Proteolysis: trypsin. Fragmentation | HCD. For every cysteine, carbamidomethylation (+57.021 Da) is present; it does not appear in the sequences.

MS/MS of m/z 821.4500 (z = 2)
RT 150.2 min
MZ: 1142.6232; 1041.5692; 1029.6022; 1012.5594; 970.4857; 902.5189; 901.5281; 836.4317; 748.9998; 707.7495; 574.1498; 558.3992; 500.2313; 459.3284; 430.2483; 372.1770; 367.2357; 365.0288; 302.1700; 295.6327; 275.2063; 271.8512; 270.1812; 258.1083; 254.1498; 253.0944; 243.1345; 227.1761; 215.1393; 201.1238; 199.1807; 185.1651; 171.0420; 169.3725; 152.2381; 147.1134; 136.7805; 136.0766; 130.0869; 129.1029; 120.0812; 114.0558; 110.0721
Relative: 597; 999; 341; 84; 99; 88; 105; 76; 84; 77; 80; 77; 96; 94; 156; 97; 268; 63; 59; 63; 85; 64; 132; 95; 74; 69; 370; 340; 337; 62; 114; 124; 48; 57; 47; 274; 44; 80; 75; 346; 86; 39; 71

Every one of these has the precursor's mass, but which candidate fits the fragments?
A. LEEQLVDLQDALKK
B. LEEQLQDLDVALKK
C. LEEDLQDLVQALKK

B

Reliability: 0.90
Peak identities: y1 (147.1134); y2 (275.2063); y4 (459.3284); y5 (558.3992); y8 (901.5281); y9 (1029.6022); b2 (243.1345); b3 (372.1770); b4 (500.2313); y1-H2O (129.1029); y1-NH3 (130.0869); y9-NH3 (1012.5594); a2 (215.1393)